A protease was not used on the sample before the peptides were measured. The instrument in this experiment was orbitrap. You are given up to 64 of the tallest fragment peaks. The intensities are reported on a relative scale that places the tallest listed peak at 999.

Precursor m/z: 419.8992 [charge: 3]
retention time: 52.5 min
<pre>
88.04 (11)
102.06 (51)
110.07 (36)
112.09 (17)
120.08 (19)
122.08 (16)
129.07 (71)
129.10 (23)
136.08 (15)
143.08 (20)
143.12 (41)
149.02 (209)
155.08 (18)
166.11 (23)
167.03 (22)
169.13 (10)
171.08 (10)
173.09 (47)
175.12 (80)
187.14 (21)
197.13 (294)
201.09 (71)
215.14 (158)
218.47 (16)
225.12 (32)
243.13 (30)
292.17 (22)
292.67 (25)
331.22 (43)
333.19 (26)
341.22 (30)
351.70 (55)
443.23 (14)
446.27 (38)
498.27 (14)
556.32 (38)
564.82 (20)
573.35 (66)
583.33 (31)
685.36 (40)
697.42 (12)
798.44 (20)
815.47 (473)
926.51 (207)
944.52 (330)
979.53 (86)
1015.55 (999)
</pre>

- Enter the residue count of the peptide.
  The peptide is 10 residues long.

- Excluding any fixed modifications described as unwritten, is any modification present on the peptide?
  No, none to report.

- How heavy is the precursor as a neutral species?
  1256.676 Da [(m/z − 1.00728) × 3].

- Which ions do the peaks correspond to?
  175.12 [y1 +R], 331.22 [y2 +R], 166.11 [y2^2], 573.35 [y4 +LE], 351.70 [y5^2 +E], 815.47 [y6 +L], 944.52 [y7 +E], 1015.55 [y8 +A], 243.13 [b2 +EI], 556.32 [y4-NH3], 685.36 [y5-NH3], 798.44 [y6-NH3], 926.51 [y7-H2O], 225.12 [b2-H2O], 102.06 [a1], 215.14 [a2], 173.09 [internal AE-CO], 201.09 [internal AE], 112.09 [imm. R-NH3]

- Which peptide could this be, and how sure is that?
  EIAELELERR (secure, 99%)